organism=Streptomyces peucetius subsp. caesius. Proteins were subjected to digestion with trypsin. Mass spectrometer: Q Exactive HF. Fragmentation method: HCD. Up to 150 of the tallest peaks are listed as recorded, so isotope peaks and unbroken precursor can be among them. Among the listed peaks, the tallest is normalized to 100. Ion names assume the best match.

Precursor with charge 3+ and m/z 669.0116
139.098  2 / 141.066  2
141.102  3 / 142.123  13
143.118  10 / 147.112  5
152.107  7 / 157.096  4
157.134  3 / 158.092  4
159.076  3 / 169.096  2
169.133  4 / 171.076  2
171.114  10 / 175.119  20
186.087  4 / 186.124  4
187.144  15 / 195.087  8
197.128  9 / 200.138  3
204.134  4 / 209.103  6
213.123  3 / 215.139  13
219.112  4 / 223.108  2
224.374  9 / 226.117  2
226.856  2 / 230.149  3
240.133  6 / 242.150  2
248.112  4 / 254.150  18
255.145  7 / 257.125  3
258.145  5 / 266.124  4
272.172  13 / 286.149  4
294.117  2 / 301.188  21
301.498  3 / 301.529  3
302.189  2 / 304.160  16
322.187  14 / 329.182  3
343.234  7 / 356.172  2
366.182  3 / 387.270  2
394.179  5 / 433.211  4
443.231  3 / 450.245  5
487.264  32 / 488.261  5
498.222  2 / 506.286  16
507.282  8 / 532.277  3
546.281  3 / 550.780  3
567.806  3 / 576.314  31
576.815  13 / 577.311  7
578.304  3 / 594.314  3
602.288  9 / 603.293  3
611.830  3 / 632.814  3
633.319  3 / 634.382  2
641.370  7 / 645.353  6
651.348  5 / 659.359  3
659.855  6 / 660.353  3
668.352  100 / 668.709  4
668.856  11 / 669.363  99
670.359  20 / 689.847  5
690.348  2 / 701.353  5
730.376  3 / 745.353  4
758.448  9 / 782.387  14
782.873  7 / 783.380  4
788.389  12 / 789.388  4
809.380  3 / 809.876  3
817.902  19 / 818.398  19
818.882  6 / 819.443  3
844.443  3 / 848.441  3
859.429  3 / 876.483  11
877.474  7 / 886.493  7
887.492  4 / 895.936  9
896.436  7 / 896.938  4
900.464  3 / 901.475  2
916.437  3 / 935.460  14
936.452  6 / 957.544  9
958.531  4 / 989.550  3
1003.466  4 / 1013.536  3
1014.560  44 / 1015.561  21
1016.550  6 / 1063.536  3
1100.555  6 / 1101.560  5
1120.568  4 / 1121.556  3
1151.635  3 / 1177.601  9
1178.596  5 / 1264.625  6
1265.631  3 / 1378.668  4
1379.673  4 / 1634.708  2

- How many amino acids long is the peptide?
  It has 21 residues.

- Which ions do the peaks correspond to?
  158.092  y1-NH3+
175.119  y1+
187.144  a2+
197.128  b2-H2O+
215.139  b2+
240.133  internal TGV-H2O
254.150  b3-H2O+
255.145  y2-NH3+
257.125  internal AGQ
258.145  internal TGV
272.172  y2+
329.182  internal TGVA
487.264  y5+
532.277  y10++
602.288  y6+
603.293  y6+ iso1
632.814  y13++
633.319  y13++ iso1
689.847  y14++
690.348  y14++ iso1
701.353  y7+
745.353  y15-NH3++
782.387  y16++
788.389  y8+
789.388  y8+ iso1
809.380  y17-NH3++
809.876  y17-NH3++ iso1
817.902  y17++
818.398  y17++ iso1
895.936  y19++
896.436  y19++ iso1
896.938  y19++ iso2
935.460  y9+
1063.536  y10+
1120.568  y11+
1177.601  y12+
1178.596  y12+ iso1
1264.625  y13+
1265.631  y13+ iso1
1378.668  y14+
1379.673  y14+ iso1

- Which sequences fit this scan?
    LTGVAGQNSGGKFSVDGGTPR, probability 99%